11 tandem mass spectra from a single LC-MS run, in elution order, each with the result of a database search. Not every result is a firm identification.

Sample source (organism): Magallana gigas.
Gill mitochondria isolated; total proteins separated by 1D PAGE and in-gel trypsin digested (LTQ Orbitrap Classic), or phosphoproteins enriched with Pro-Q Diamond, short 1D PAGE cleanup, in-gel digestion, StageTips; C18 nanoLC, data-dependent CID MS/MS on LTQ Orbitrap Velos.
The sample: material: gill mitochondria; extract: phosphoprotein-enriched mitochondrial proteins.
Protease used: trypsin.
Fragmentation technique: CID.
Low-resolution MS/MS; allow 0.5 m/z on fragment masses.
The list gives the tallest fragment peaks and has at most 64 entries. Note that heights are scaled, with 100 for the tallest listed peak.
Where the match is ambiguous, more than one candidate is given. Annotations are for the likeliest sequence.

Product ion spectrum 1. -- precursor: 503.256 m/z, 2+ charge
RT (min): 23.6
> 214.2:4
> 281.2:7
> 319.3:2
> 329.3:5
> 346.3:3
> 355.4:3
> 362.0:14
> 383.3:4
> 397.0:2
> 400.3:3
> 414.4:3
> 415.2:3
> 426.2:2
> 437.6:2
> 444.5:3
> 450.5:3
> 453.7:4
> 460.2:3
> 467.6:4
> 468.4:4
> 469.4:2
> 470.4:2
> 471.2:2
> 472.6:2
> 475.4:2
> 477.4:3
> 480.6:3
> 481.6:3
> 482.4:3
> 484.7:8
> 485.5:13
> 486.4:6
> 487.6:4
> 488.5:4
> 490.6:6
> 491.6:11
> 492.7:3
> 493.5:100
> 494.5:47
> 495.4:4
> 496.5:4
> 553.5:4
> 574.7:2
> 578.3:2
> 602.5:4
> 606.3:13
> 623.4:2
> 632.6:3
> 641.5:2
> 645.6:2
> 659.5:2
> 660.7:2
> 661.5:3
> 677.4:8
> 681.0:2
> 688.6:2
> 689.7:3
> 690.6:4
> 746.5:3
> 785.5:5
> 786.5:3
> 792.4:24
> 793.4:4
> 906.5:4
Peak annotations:
319.3	y3 +ATK
606.3	y5 +LC[Propionamide]
677.4	y6 +A
792.4	y7 +D
906.5	y8 +N
214.2	b2 +VN
329.3	b3 +D
400.3	b4 +A
793.4	y7 13C
Top hit: VNDALC[Propionamide]ATK
Assignment confidence: 75%
Observed mass: 1004.497 Da

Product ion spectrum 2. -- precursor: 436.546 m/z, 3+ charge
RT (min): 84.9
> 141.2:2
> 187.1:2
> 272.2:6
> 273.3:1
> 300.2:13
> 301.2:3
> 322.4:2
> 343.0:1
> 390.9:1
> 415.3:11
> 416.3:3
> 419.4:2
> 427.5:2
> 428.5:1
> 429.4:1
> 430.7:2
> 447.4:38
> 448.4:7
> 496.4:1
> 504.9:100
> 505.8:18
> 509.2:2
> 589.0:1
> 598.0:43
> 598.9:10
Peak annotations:
447.4	y7++
504.9	y8++ +D
598.0	y9++ +W
300.2	b2 +LW
415.3	b3 +D
272.2	a2
430.7	parent-H2O+++
416.3	b3 13C
Top hit: LWDIRDGMC[Propionamide]K
Assignment confidence: 70%
Observed mass: 1306.616 Da

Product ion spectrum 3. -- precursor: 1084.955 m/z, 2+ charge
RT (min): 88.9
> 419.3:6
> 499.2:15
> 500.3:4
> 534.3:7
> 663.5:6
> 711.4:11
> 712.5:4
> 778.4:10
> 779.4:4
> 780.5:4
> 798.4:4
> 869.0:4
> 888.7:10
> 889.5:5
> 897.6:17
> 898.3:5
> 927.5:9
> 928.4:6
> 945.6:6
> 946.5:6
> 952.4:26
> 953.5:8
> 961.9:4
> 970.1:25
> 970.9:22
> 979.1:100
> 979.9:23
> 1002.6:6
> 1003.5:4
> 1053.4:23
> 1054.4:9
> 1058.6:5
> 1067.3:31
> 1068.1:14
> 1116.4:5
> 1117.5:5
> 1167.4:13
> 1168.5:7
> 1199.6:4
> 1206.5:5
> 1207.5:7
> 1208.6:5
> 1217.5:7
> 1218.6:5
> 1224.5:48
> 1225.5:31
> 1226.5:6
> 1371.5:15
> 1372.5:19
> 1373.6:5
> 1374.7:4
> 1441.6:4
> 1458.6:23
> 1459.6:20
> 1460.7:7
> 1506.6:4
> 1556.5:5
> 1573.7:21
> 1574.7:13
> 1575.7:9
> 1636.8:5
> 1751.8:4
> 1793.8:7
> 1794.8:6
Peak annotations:
419.3	y4
534.3	y5 +D
663.5	y6 +E
778.4	y7 +D
952.4	y8 +C[Propionamide]
1053.4	y9 +T
1167.4	y10 +N
1224.5	y11 +G
1371.5	y12 +F
1458.6	y13 +S
1573.7	y14 +D
869.0	y15++ +Y
1793.8	y16 +G
897.6	y16++
979.1	y17++ +Y
711.4	b6
798.4	b7 +S
945.6	b8 +F
1002.6	b9 +G
1116.4	b10 +N
1217.5	b11 +T
1506.6	b13 +C[Propionamide]D
1206.5	y11-H2O
1207.5	y11-NH3
1441.6	y13-NH3
1556.5	y14-NH3
970.1	y17-H2O++
927.5	b8-H2O
1199.6	b11-H2O
712.5	b6 13C
779.4	y7 13C
953.5	y8 13C
1003.5	b9 13C
1054.4	y9 13C
1168.5	y10 13C
1208.6	y11-NH3 13C
1218.6	b11 13C
1225.5	y11 13C
1459.6	y13 13C
1574.7	y14 13C
1794.8	y16 13C
Top hit: LVYGYDSFGNTC[Propionamide]DEDNTGK
Assignment confidence: 75%
Observed mass: 2167.895 Da

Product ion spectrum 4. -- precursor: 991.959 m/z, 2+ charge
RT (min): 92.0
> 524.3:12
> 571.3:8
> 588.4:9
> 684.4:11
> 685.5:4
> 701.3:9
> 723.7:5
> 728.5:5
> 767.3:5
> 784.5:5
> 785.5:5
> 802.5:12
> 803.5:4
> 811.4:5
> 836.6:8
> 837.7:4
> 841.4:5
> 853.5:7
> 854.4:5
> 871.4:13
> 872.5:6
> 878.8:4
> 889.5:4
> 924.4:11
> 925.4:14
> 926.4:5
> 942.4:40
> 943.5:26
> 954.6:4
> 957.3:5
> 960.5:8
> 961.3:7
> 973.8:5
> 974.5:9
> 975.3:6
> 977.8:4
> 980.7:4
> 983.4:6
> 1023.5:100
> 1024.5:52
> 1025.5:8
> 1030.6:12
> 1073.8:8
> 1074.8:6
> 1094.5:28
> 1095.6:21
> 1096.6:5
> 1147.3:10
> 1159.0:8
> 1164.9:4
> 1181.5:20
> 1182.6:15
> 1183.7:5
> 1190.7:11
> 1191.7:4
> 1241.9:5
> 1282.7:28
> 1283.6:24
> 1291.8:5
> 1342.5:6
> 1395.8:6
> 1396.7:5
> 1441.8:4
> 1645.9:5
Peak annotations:
524.3	y4
811.4	y7 +SSI
1023.5	y9 +PD
1094.5	y10 +A
1181.5	y11 +S
1282.7	y12 +T
1395.8	y13 +I
588.4	b5
701.3	b6 +I
802.5	b7 +T
889.5	b8 +S
960.5	b9 +A
1645.9	b16
571.3	b5-NH3
784.5	b7-H2O
871.4	b8-H2O
942.4	b9-H2O
1441.8	b14-H2O
803.5	b7 13C
872.5	b8-H2O 13C
943.5	b9-H2O 13C
1024.5	y9 13C
1095.6	y10 13C
1182.6	y11 13C
1283.6	y12 13C
1396.7	y13 13C
Top hit: [Carbamidomethyl]-GLEC[Carbamidomethyl]AITSAPDSSIGEYR
Assignment confidence: 65%
Observed mass: 1981.903 Da

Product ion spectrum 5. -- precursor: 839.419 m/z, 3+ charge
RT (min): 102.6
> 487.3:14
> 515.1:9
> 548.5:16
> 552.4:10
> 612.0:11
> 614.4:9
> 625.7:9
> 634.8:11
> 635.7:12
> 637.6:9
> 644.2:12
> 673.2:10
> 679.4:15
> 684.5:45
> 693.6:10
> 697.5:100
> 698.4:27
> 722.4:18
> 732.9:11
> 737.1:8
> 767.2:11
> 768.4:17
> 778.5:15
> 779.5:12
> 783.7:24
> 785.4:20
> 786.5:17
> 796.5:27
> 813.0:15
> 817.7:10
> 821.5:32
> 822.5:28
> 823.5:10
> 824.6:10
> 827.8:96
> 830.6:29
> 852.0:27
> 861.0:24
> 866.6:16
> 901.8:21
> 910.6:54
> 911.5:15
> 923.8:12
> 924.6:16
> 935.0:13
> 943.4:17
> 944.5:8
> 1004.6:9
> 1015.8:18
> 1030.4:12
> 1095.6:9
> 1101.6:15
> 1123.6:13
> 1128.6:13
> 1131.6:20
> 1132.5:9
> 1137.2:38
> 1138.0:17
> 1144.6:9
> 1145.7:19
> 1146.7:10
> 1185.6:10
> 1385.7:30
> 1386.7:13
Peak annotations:
487.3	y5
697.5	y7 +PL
796.5	y8 +V
1131.6	y11 +STM[Oxidation]
866.6	y17++
923.8	y18++ +N
614.4	b6
785.4	b8 +GN
1385.7	b14
693.6	b14++
737.1	b15++ +S
861.0	b17++ +TM[Oxidation]
910.6	b18++ +V
1015.8	b20++ +PL
1101.6	b22++ +N[Deamidated]G
1137.2	b23++ +A
679.4	y7-H2O
768.4	b8-NH3
684.5	b14-H2O++
778.5	y8-H2O or b16-H2O++
1185.6	b12 or b24++
698.4	y7 13C
1132.5	y11 13C
1386.7	b14 13C
Top hit: LTWGGVGNPSSETVSTM[Oxidation]VPLN[Deamidated]GAPK
Assignment confidence: 95%
Observed mass: 2515.235 Da

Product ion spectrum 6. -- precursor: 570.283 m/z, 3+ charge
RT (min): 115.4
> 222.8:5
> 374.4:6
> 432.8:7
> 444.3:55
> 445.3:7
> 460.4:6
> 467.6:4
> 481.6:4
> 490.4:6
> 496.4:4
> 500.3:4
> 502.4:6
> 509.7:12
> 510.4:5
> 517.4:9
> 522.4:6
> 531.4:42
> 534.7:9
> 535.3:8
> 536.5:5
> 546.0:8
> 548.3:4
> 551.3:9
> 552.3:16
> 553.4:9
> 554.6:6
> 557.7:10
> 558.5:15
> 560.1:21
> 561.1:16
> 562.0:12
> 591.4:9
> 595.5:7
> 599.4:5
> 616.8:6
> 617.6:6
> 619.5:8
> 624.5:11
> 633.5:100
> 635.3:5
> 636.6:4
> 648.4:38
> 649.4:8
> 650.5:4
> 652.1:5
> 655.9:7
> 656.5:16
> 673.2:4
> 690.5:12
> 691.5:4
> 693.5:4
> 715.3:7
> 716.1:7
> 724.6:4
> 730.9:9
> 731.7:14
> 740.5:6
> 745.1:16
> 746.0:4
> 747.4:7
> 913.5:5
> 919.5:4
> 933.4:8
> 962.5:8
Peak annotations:
444.3	y4
591.4	y5 +F
648.4	y6 +G
747.4	y7 +V
374.4	y7++
496.4	y9++ +PF
962.5	b8
531.4	b9++ +V
560.1	b10++ +G
633.5	b11++ +F
624.5	b11-H2O++
445.3	y4 13C
649.4	y6 13C
Top hit: KEPTFDPFVGFPN[Deamidated]GR
Assignment confidence: 70%
Observed mass: 1707.827 Da

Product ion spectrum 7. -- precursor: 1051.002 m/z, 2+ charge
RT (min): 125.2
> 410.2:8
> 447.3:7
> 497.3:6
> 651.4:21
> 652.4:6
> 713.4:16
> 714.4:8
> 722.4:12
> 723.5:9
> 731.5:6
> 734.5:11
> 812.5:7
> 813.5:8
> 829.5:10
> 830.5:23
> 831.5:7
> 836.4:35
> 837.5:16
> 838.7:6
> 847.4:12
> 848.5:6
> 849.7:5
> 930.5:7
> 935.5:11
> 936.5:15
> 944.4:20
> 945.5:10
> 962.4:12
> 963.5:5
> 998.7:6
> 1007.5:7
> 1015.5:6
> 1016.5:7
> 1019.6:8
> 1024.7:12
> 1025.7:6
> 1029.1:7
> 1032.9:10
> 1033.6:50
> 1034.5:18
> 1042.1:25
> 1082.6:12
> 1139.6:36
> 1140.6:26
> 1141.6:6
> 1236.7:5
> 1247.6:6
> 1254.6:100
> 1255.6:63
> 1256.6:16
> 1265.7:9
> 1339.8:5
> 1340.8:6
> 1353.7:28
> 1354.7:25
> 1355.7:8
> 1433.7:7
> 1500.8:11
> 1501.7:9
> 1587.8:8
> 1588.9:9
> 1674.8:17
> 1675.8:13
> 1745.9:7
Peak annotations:
447.3	y4
651.4	y6 +GF
722.4	y7 +A
836.4	y8 +N
935.5	y9 +V
1082.6	y10 +F
1139.6	y11 +G
1254.6	y12 +N[Deamidated]
1353.7	y13 +V
1500.8	y14 +F
1587.8	y15 +S
1674.8	y16 +S
1745.9	y17 +A
847.4	b8
962.4	b9 +N[Deamidated]
1019.6	b10 +G
1265.7	b12 +FV
1236.7	y12-H2O
410.2	b4-NH3
497.3	b5-NH3
731.5	b7-NH3
829.5	b8-H2O
830.5	b8-NH3
944.4	b9-H2O
1247.6	b12-H2O
1433.7	b14-NH3
1042.1	parent-H2O++
652.4	y6 13C
831.5	b8-NH3 13C
837.5	y8 13C
848.5	b8 13C
963.5	b9 13C
1140.6	y11 13C
1255.6	y12 13C
1354.7	y13 13C
1501.7	y14 13C
1588.9	y15 13C
1675.8	y16 13C
Top hit: QNLASSFVN[Deamidated]GFVNAGFGQDK
Assignment confidence: 99%
Observed mass: 2099.989 Da

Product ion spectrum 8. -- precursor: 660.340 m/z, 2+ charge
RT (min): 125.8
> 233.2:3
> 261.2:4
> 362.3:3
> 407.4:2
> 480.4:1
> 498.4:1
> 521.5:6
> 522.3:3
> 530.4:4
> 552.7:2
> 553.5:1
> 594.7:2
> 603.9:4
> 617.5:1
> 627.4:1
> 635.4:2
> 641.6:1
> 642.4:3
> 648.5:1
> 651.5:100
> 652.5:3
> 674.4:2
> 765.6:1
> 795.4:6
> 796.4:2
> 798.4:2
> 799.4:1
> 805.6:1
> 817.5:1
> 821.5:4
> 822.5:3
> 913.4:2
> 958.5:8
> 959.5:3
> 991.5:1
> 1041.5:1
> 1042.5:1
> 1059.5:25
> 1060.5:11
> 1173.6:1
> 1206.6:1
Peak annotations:
407.4	y3 +FLK
522.3	y4 +N[Deamidated]
635.4	y5 +I
795.4	y6 +C[Carbamidomethyl]
958.5	y7 +Y
1059.5	y8 +T
530.4	y8++
603.9	y9++ +F
261.2	b2 +IF
362.3	b3 +T
798.4	b6 +YC[Carbamidomethyl]I
913.4	b7 +N[Deamidated]
1173.6	b9 +FL
521.5	y8-H2O++
233.2	a2
651.5	parent-H2O++
796.4	y6 13C
799.4	b6 13C
959.5	y7 13C
Top hit: IFTYC[Carbamidomethyl]IN[Deamidated]FLK
Assignment confidence: 98%
Observed mass: 1318.665 Da

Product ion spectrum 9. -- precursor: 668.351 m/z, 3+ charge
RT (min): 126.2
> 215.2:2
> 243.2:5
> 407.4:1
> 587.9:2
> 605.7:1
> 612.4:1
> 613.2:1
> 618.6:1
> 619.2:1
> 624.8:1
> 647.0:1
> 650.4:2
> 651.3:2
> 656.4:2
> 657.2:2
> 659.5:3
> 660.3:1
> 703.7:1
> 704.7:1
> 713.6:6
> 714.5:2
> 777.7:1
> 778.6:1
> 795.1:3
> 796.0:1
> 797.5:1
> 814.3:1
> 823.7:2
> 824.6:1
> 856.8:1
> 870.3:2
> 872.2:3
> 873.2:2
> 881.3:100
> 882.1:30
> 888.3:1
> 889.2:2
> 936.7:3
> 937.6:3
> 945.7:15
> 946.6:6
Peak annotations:
657.2	y5
713.6	y12++
795.1	y13++ +Y
823.7	y14++ +G
881.3	y15++ +N[Deamidated]
945.7	y16++ +E
243.2	b2 +IE
872.2	y15-H2O++
936.7	y16-H2O++
215.2	a2
651.3	a6
Top hit: IEN[Deamidated]GYTTPLLDKYIFSK
Assignment confidence: 80%
Observed mass: 2002.031 Da

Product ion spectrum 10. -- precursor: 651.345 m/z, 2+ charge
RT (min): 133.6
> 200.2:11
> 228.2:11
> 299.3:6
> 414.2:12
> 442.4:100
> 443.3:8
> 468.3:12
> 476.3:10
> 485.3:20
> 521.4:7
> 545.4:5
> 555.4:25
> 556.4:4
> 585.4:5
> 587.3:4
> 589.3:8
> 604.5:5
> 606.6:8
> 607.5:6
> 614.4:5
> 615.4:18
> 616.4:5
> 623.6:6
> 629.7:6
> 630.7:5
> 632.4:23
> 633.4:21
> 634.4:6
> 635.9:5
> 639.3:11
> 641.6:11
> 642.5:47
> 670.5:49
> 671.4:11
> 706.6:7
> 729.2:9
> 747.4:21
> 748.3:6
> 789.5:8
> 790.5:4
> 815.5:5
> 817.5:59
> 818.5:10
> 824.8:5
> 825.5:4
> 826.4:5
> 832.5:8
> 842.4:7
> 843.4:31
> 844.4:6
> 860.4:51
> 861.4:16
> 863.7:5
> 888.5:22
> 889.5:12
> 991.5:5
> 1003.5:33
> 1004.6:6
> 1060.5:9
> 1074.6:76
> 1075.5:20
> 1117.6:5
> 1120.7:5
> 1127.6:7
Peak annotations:
442.4	y4
555.4	y5 +L
670.5	y6 +D
817.5	y7 +F
888.5	y8 +A
1003.5	y9 +D
1074.6	y10 +A
228.2	b2 +[Carbamidomethyl]-GI
299.3	b3 +A
414.2	b4 +D
485.3	b5 +A
632.4	b6 +F
747.4	b7 +D
860.4	b8 +L
1127.6	b11 +PGL
468.3	b5-NH3
614.4	b6-H2O
842.4	b8-H2O
200.2	a2
832.5	a8
642.5	parent-H2O++
443.3	y4 13C
556.4	y5 13C
671.4	y6 13C
748.3	b7 13C
818.5	y7 13C
861.4	b8 13C
889.5	y8 13C
1004.6	y9 13C
1075.5	y10 13C
Top hit: [Carbamidomethyl]-GIADAFDLPGLR
Assignment confidence: 60%
Observed mass: 1300.675 Da

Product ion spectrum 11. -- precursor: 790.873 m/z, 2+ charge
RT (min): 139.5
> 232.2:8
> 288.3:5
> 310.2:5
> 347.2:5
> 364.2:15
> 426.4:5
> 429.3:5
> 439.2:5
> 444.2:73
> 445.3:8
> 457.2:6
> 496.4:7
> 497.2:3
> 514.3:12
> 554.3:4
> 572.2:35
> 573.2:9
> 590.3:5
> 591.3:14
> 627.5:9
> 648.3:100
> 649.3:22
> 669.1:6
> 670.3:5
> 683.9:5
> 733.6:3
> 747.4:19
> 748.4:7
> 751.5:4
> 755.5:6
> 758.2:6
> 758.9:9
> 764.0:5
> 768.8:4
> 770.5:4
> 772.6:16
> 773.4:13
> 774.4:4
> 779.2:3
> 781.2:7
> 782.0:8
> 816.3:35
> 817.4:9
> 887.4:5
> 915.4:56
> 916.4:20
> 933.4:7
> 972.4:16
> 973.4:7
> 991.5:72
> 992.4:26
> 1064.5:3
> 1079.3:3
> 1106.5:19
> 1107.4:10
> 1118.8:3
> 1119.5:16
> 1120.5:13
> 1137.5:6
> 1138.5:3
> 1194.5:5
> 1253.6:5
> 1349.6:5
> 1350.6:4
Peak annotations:
232.2	y2 +GR
347.2	y3 +N[Deamidated]
444.2	y4 +P
591.3	y5 +F
648.3	y6 +G
747.4	y7 +V
991.5	y9 +PF
496.4	y9++
1106.5	y10 +D
1253.6	y11 +F
627.5	y11++
590.3	b5
933.4	b8 +PFV
1137.5	b10 +GF
1349.6	b12 +PN[Deamidated]
310.2	b3-H2O
457.2	b4-H2O
572.2	b5-H2O
816.3	b7-H2O
915.4	b8-H2O
972.4	b9-H2O
1119.5	b10-H2O
782.0	parent-H2O++
445.3	y4 13C
573.2	b5-H2O 13C
649.3	y6 13C
748.4	y7 13C
817.4	b7-H2O 13C
916.4	b8-H2O 13C
973.4	b9-H2O 13C
992.4	y9 13C
1107.4	y10 13C
1120.5	b10-H2O 13C
1138.5	b10 13C
1350.6	b12 13C
Top hit: EPTFDPFVGFPN[Deamidated]GR
Assignment confidence: 99%
Observed mass: 1579.731 Da